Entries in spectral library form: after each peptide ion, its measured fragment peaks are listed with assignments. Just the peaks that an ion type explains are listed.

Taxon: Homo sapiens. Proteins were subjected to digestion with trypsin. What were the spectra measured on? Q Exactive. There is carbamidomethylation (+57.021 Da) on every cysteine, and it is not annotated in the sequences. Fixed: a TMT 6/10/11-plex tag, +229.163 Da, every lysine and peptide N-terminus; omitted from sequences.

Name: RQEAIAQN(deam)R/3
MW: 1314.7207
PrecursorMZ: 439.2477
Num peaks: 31
112.087 22 immonium R-NH3
157.108 10 y1-H2O+
158.092 41 y1-NH3+
175.119 100 y1+
183.076 7 int EA-H2O
193.639 16 b1++
200.103 10 int AQ
201.086 7 int EA
230.170 53 whole tag
249.155 8 b2-NH3++
257.668 9 b2++
272.135 15 y2-H2O+
273.119 20 y2-NH3+
290.145 54 y2+
322.189 77 b3++
357.708 42 b4++
386.271 18 b1+
401.177 13 y3-NH3+
414.250 26 b5++
418.204 16 y3+
449.769 15 b6++
489.241 46 y4+
497.303 38 b2-NH3+
602.324 17 y5+
626.345 67 b3-NH3+
643.372 16 b3+
673.363 19 y6+
697.382 36 b4-NH3+
714.409 23 b4+
799.496 11 a5+
827.492 9 b5+
Estimated confidence: near certain, 98%

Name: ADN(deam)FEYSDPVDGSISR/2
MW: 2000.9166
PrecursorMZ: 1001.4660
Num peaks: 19
112.086 7 immonium R-NH3
120.080 8 immonium F
136.075 12 immonium Y
158.092 9 y1-NH3+
175.118 32 y1+
230.169 53 whole tag
245.123 7 y2-NH3+
262.150 7 y2+
273.212 15 a1+
301.206 11 b1+
312.155 12 int DPV
416.234 43 b2+
501.276 7 y5-H2O+
519.288 75 y5+
531.260 91 b3+
678.329 9 b4+
807.373 17 b5+
830.433 100 y8+
1172.491 16 b8+
Estimated confidence: near certain, 99%

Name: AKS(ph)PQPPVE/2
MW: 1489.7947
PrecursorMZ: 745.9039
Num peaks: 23
148.060 4 y1+
167.117 5 int PP-CO
169.133 24 int PV-CO
195.112 10 int PP
197.128 33 int PV
230.170 60 whole tag
247.128 8 y2+
273.212 10 a1+
294.181 11 int PPV
301.207 10 b1+
344.181 39 y3+
412.772 8 b4-H3PO4++
423.223 6 y4-H2O+
441.234 100 y4+
476.802 69 b5-H3PO4++
525.328 13 b6-H3PO4++
525.790 13 b5++
630.471 8 a2+
658.465 13 b2+
696.913 5 precursor-H3PO4++
727.484 35 b3-H3PO4+
824.538 12 b4-H3PO4+
952.596 31 b5-H3PO4+
Estimated confidence: near certain, 99%

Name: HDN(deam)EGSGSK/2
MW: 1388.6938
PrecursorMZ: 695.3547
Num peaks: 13
110.071 12 immonium H
230.170 100 whole tag
339.234 15 a1+
367.230 16 b1+
376.276 18 y1+
482.257 37 b2+
597.283 50 b3+
607.363 7 y4+
664.385 26 y5+
726.326 17 b4+
793.425 32 y6+
908.450 30 y7+
1023.481 11 y8+
Estimated confidence: near certain, 99%

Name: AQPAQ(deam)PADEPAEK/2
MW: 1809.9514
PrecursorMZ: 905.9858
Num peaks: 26
141.102 7 int PA-CO
169.096 8 int PA
201.087 4 int AQ(deam)
230.170 100 whole tag
273.212 16 a1+
284.123 5 int PAD
298.138 7 int PAQ(deam)
301.207 39 b1+
376.275 35 y1+
401.271 10 a2+
413.166 6 int Q(deam)PAD
429.265 34 b2+
487.304 4 y2-H2O+
505.317 12 y2+
526.319 4 b3+
569.361 5 a4+
597.353 6 b4+
673.406 41 y4+
698.401 11 a5+
726.394 18 b5+
784.438 11 y5-H2O+
802.448 17 y5+
917.477 9 y6+
1009.515 12 b8+
1085.566 23 y8+
1382.709 4 y11+
Estimated confidence: very likely, 95%